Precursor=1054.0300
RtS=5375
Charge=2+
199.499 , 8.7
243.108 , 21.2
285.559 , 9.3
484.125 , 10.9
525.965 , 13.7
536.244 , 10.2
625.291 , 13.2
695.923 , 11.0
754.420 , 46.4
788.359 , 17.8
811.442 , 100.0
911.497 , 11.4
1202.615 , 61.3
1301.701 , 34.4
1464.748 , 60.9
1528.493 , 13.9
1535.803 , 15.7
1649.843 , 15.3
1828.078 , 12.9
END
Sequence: AGNLTNAYVYEVGPGPGGITR as its M+1 isotope [0.80]; alternatively AGNLTN(+0.98)AYVYEVGPGPGGITR [0.05]; alternatively none of these [0.15]
From protein: Dimethyladenosine transferase 1, mitochondrial (TFB1M, Q8WVM0) | Neutral mass: 2106.045 Da (M+1 peak)
Peaks accounted for (first sequence): 754.420: y8 | 811.442: y9 | 1202.615: y12 | 1301.701: y13 | 1464.748: y14 | 1535.803: y15 | 1649.843: y16 | 243.108: b3 | 625.291: b7-NH3 | 788.359: b8-NH3

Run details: This one is from Homo sapiens. Sample conditions: material: cord blood-derived erythroid cells; fraction: SCX fraction 3; method: Q Exactive, label-free. The digest was prepared with trypsin. The technique used to fragment the peptides was HCD.